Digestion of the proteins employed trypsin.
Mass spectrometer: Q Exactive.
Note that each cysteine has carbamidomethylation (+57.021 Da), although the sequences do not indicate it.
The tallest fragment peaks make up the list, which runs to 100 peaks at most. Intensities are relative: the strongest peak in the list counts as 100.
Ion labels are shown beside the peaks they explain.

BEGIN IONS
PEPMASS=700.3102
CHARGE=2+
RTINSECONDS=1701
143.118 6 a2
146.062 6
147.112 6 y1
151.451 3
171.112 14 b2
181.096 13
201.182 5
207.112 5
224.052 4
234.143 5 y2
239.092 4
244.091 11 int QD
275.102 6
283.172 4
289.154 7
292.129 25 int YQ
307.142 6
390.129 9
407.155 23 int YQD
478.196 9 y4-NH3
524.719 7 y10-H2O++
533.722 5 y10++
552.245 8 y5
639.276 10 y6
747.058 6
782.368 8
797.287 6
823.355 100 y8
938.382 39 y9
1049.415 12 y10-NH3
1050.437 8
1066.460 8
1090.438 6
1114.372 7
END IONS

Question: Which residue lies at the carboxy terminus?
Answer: That is lysine (K).

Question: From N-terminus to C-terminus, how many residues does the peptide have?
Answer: Its length is 13 residues.

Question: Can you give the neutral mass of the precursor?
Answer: 1398.606 Da = 2 × (m/z − 1.00728).

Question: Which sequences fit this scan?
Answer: VAYQDPSSGCTSK
ID confidence: very high

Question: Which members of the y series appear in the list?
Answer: y1, y2, y5, y6, y8, y9 and y10.

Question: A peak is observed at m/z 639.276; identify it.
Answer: m/z: 639.276 | Ion: y6 | Description: the last 6 residues (SGCTSK), charge 1+